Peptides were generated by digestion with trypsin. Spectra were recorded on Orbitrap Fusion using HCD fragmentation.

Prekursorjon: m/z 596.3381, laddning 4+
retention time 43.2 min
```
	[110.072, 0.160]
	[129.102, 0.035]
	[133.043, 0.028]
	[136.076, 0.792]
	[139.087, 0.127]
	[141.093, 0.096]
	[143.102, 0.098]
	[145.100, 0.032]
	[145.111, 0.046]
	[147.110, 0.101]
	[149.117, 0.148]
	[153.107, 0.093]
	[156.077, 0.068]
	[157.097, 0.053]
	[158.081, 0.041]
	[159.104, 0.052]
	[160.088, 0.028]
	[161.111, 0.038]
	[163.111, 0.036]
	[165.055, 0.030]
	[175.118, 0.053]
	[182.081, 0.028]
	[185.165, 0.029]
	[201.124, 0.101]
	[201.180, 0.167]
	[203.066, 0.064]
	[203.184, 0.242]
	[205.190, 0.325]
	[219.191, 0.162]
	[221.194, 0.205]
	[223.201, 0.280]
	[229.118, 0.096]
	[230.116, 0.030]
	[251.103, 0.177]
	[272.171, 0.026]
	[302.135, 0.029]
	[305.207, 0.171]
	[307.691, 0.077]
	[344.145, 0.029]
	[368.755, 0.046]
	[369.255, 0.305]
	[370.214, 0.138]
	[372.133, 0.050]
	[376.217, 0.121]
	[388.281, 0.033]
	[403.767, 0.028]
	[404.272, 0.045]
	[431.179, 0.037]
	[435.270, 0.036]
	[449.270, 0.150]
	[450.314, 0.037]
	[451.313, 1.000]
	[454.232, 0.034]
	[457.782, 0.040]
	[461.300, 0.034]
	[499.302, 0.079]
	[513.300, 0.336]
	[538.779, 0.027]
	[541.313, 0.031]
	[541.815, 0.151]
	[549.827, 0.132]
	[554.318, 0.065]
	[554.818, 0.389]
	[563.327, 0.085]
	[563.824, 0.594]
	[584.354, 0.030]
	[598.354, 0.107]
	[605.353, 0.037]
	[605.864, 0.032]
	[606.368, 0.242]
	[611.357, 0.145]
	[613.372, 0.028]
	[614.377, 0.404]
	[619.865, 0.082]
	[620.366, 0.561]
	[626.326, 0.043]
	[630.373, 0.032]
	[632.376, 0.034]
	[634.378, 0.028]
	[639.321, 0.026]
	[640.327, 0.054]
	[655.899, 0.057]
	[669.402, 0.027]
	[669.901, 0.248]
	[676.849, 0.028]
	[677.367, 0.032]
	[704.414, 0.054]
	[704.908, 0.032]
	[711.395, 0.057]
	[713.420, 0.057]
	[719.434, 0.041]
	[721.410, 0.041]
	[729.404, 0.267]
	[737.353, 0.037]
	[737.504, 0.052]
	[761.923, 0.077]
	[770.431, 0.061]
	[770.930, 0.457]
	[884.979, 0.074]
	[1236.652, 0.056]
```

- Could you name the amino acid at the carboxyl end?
  Lysine, K.

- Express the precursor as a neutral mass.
  With 1.00728 as the proton mass, (m/z − 1.00728) × 4 = 2381.323 Da.

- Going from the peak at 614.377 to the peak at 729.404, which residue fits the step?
  The peaks are 115.027 apart, matching aspartate (D) with residue mass 115.027.

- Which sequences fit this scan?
  [+304.2054]-K[+304.2054]C[+57.0215]QTLVSDIDYK[+304.2054]
Confidence in the match: 99%

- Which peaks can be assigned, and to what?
  451.31 = y1, 136.08 = imm. Y, 563.82 = b4++, 620.37 = b5++, 770.93 = b8++, 614.38 = y2, 554.82 = b4-H2O++, 513.30 = b3++, 369.26 = b1++, 729.40 = y3, 669.90 = b6++, 449.27 = b2++, 611.36 = b5-H2O++, 229.12 = int(DI), 761.92 = b8-H2O++, 307.69 = y2++, 884.98 = b10++, 203.07 = int(SD), 711.40 = y3-H2O, 713.42 = b7++, 704.41 = b7-H2O++, 737.50 = b1, 704.91 = b7-NH3++, 133.04 = imm. C(cam)

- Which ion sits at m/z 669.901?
  Ion: b6++. m/z: 669.901. Corresponds to the first 6 residues (KCQTLV), charge 2+.